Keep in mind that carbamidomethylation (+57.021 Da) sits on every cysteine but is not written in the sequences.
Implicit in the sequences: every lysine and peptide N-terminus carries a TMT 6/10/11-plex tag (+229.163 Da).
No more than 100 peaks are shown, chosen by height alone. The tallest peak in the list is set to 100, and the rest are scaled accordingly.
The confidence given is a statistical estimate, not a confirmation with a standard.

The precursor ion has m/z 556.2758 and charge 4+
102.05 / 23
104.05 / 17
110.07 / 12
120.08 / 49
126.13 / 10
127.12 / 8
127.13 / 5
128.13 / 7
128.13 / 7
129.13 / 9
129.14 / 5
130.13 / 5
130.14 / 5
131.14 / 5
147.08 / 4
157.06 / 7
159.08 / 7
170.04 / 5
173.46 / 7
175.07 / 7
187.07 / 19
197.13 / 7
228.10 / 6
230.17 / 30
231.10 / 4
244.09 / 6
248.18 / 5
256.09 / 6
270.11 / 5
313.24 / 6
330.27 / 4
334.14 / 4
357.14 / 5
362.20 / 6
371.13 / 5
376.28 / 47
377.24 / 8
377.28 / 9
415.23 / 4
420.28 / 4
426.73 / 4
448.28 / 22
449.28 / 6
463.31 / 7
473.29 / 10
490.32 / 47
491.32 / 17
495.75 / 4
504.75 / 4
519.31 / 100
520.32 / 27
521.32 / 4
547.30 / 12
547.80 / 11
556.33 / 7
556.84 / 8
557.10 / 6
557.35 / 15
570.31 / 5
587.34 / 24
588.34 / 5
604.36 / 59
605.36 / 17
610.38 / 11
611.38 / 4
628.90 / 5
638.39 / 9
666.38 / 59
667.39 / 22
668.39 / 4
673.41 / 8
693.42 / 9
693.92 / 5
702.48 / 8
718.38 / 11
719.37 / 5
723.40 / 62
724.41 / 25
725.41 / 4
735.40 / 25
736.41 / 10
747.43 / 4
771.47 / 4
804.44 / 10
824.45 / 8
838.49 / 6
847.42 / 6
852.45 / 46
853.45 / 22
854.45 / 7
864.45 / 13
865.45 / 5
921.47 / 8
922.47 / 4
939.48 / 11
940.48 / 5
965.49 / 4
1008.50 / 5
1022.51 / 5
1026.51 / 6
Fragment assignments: 102.05 -> immonium E; 104.05 -> immonium M; 120.08 -> immonium F; 126.13 -> tag reporter; 127.12 -> tag reporter; 127.13 -> tag reporter; 128.13 -> tag reporter; 128.13 -> tag reporter; 129.13 -> tag reporter; 129.14 -> tag reporter; 130.13 -> tag reporter; 130.14 -> tag reporter; 131.14 -> tag reporter; 147.08 -> internal-SS-CO; 157.06 -> internal-SS-H2O; 159.08 -> internal-GT; 175.07 -> internal-SS; 187.07 -> internal-GE; 230.17 -> tag ion; 231.10 -> internal-TE; 334.14 -> internal-FGE; 376.28 -> y1; 377.24 -> b1; 377.28 -> y1 isotope; 420.28 -> a2; 448.28 -> b2; 449.28 -> b2 isotope; 473.29 -> y2-NH3; 490.32 -> y2; 491.32 -> y2 isotope; 519.31 -> b3; 520.32 -> b3 isotope; 521.32 -> b3 2nd isotope; 587.34 -> y3-NH3; 588.34 -> y3-NH3 isotope; 604.36 -> y3; 605.36 -> y3 isotope; 638.39 -> a4; 666.38 -> b4; 667.39 -> b4 isotope; 668.39 -> b4 2nd isotope; 718.38 -> y4-NH3; 719.37 -> y4-NH3 isotope; 723.40 -> b5; 724.41 -> b5 isotope; 725.41 -> b5 2nd isotope; 735.40 -> y4; 736.41 -> y4 isotope; 824.45 -> a6; 847.42 -> y5-NH3; 852.45 -> b6; 853.45 -> b6 isotope; 854.45 -> b6 2nd isotope; 864.45 -> y5; 865.45 -> y5 isotope; 921.47 -> b7-H2O; 922.47 -> b7-H2O isotope; 939.48 -> b7; 940.48 -> b7 isotope; 965.49 -> y6; 1008.50 -> b8-H2O; 1022.51 -> y7; 1026.51 -> b8
Ranking:
  FAAFGESSSSGTEMNNK | 0.99
Formula: C89[13C]8H150N22[15N]2O33S | Backbone bonds with an ion: 15 of 16 | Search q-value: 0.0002 | Species: Homo sapiens | Neutral mass: 2221.074 Da

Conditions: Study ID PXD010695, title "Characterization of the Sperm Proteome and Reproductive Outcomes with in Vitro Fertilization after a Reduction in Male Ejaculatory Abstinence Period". Taxon: Homo sapiens. Enzyme: trypsin. Measured on Orbitrap Fusion (HCD).